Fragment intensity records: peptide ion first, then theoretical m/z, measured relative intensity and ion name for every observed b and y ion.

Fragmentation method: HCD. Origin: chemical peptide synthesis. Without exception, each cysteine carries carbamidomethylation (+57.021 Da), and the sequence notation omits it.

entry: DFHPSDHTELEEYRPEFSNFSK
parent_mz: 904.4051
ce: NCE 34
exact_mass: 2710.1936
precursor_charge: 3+
mzs: [147.113, 234.145, 381.213, 400.162, 699.273, 938.442, 955.452, 1006.971, 1108.000, 1108.980, 1156.527, 1166.001, 1274.616, 1645.786]
intensities: [380, 375, 133, 999, 120, 119, 216, 220, 180, 254, 655, 171, 143, 142]
ion: ["y1", "y2", "y3", "b3", "b6", "y15++", "y8", "y16++", "y18++", "b18++", "y19++", "b19++", "y10", "y13"]

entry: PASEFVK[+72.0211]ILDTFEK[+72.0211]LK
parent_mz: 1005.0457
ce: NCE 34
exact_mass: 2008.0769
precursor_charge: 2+
mzs: [147.113, 169.097, 256.129, 260.197, 385.172, 460.313, 532.240, 831.425, 837.472, 952.499, 1065.583, 1178.667]
intensities: [839, 999, 763, 420, 976, 492, 839, 340, 494, 512, 726, 410]
ion: ["y1", "b2", "b3", "y2", "b4", "y3", "b5", "b7", "y6", "y7", "y8", "y9"]

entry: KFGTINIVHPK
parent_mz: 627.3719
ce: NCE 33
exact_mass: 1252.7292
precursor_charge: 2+
mzs: [147.113, 244.166, 276.171, 333.192, 381.224, 480.293, 505.793, 547.324, 563.324, 661.367, 707.420, 774.451, 820.504, 873.519, 921.552, 978.573, 1010.578, 1107.631, 1125.641]
intensities: [197, 999, 91, 31, 264, 55, 97, 42, 89, 30, 196, 82, 89, 158, 62, 466, 480, 43, 459]
ion: ["y1", "y2", "b2", "b3", "y3", "y4", "b9++", "b5", "y10++", "b6", "y6", "b7", "y7", "b8", "y8", "y9", "b9", "b10", "y10"]